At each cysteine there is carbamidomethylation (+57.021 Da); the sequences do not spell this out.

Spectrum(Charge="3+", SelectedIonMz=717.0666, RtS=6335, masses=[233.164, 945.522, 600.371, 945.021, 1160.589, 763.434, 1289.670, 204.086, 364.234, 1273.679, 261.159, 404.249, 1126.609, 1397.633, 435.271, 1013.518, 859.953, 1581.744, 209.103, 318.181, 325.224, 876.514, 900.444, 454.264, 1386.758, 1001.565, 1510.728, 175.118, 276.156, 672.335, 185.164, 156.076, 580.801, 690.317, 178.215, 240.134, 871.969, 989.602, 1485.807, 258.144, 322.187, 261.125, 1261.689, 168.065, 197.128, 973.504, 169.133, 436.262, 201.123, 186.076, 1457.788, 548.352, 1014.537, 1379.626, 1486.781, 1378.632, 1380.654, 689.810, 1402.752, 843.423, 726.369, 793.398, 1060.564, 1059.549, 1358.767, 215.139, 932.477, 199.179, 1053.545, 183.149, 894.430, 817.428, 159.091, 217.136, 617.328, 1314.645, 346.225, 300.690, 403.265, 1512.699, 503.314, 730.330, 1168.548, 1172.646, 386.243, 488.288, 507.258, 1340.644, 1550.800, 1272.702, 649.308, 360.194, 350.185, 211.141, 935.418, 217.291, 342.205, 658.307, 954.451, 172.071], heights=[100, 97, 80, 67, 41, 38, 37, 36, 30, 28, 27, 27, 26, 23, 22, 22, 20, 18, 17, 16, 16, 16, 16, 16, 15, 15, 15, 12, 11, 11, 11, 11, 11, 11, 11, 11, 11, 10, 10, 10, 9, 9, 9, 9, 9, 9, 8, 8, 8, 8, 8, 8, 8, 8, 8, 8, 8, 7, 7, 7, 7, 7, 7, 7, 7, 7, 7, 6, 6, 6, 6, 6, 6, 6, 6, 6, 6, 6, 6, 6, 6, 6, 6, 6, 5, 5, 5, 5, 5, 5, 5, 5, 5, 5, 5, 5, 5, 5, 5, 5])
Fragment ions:
276.156  y_2 +EK
404.249  y_3 +K
503.314  y_4 +V
600.371  y_5 +P
300.690  y_5 2+
763.434  y_6 +Y
876.514  y_7 +L
989.602  y_8 +L
945.021  y_16 2+
1001.565  y_17 2+ +L
261.159  b_2 +FL
318.181  b_3 +G
932.477  b_8
1160.589  b_10 +VE
580.801  b_10 2+
1273.679  b_11 +L
1386.758  b_12 +L
258.144  y_2-H2O
386.243  y_3-H2O
233.164  a_2
1358.767  a_12
325.224  internal PVK
342.205  internal VEL
360.194  internal YPV
454.264  internal PVKE
488.288  internal YPVK
945.522  y_16 2+ iso1
Putative peptide: FLGLTERDVELLYPVKEK
Certainty: 99%
Other candidates: nothing close
Mods: none
Error: -2.4 ppm
Matched intensity: 49%
Bonds covered: 11 of 17
Protein: Epoxide hydrolase 1 (EPHX1, P07099)
Location: 271-288
Precursor neutral mass: 2148.178 Da
Residues the ladder does not order: L4-D8, V9-E10, E17-K18

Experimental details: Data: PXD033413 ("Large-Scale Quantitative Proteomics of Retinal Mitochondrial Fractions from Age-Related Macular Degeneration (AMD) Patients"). The sample material stems from Homo sapiens. Sample details: material: retinal pigment epithelium, organelle-enriched fraction; clinical group: early AMD (Minnesota Grading System stage 2). Digest: trypsin. MS instrument: Orbitrap Fusion Lumos.